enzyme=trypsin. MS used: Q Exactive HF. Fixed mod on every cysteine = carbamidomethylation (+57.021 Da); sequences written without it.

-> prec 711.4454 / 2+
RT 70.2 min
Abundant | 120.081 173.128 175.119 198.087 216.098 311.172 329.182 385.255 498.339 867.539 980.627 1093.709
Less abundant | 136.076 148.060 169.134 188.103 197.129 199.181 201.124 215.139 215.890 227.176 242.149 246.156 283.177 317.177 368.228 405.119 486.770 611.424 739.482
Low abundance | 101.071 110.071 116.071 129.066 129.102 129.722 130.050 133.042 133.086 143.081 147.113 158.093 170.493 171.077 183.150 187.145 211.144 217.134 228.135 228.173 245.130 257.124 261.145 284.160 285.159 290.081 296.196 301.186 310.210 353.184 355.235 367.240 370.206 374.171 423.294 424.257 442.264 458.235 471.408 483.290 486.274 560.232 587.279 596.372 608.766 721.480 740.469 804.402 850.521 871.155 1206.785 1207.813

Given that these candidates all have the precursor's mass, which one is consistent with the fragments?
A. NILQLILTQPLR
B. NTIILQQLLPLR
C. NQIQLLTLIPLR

NTIILQQLLPLR, option B. Matched b and y fragment ions: 3 for A, 12 for B and 4 for C.

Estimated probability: 0.99
Annotation: imm. Q (101.071); y1-NH3 (158.093); y1 (175.119); internal-LP-CO (183.150); internal-TI-CO (187.145); a2 (188.103); internal-TI-H2O (197.129); b2-H2O (198.087); internal-II-CO (199.181); internal-LP (211.144); internal-TI (215.139); b2 (216.098); internal-II (227.176); internal-LQ (242.149); internal-QQ (257.124); a3 (301.186); b3-H2O (311.172); b3 (329.182); internal-ILQ (355.235); y3-NH3 (368.228); internal-LQQ (370.206); y3 (385.255); b4-H2O (424.257); b4 (442.264); internal-ILQQ (483.290); y4 (498.339); y5 (611.424); y6 (739.482); y7-NH3 (850.521); y7 (867.539); y8 (980.627); y9 (1093.709); y10 (1206.785)